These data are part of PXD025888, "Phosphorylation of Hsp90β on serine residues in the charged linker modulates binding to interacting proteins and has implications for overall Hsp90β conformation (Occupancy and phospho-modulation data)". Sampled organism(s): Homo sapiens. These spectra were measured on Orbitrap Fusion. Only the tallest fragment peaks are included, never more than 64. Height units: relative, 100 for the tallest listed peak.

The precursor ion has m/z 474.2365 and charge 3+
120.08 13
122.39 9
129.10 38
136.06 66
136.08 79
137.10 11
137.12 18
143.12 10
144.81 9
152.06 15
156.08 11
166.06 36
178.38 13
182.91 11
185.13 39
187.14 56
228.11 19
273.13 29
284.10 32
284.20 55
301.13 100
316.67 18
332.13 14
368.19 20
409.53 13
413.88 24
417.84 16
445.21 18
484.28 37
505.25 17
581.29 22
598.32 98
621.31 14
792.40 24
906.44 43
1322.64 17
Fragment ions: immonium Y = 136.08 | y1 = 185.13 | a2 = 273.13 | y2 = 284.20 | b2 = 301.13 | y6 2+ = 368.19 | y8-NH3 2+ = 445.21 | y4 = 484.28 | y5-NH3 = 581.29 | y5 = 598.32 | y7 = 792.40 | y8 = 906.44
Top hit: YHTINGHNAEVR[Label:13C(6)15N(4)]
Confidence: almost certain, 99%
Modified residues: a heavy SILAC label on R12 | Theoretical neutral mass: 1419.6883 Da | Precursor error: -0.4 ppm | Bond coverage: 8 of 11